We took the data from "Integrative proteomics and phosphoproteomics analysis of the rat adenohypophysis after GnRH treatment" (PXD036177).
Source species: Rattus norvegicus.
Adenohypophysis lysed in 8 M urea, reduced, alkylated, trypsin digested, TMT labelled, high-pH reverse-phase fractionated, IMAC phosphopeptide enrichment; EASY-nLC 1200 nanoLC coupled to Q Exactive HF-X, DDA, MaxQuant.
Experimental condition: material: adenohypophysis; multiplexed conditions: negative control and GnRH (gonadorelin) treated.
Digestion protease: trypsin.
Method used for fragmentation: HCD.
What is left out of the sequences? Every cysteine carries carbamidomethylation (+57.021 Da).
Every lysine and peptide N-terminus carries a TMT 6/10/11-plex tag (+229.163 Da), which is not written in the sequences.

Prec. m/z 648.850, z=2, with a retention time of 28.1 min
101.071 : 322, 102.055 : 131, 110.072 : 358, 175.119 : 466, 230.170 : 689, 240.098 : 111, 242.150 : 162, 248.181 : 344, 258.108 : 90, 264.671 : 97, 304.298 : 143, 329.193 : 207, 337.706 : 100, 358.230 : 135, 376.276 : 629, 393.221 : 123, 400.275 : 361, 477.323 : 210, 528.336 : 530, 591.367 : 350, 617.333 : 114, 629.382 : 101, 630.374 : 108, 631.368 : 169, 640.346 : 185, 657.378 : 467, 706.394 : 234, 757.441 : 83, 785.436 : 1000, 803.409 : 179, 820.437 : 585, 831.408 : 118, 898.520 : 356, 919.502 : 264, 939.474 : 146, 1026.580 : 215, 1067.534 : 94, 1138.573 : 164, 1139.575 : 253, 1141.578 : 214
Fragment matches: y1 = 175.119, y8 = 939.474, b1 = 358.230, prec-NH3^2 = 640.346, Imm-Q = 101.071, whole tag = 230.170
Ranking:
1. QMFTNTVAR - 0.90
Modifications: only the fixed ones
Monoisotopic mass: 1295.6859 Da
Share of listed intensity explained: 18%
Cleavages seen: 2 of 8
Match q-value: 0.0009
Source protein: Similar to A-kinase anchor protein 11 (Protein kinase A-anchoring protein 11) (PRKA11) (A kinase anchor protein 220 kDa) (AKAP 220) (HAKAP220) (Akap11, A6HTX6)
Position in protein: 632-640
Measured neutral mass: 1295.685 Da
Probable co-eluting peptide: AVQEQLQVNDNTK/3 at m/z 649.03, with y1 = 376.276, b2 = 400.275, y2 = 477.323, b3 = 528.336, y3 = 591.367, b4 = 657.378, y4 = 706.394, b5 = 785.436, y5 = 820.437, b6 = 898.520, y6 = 919.502, b7 = 1026.580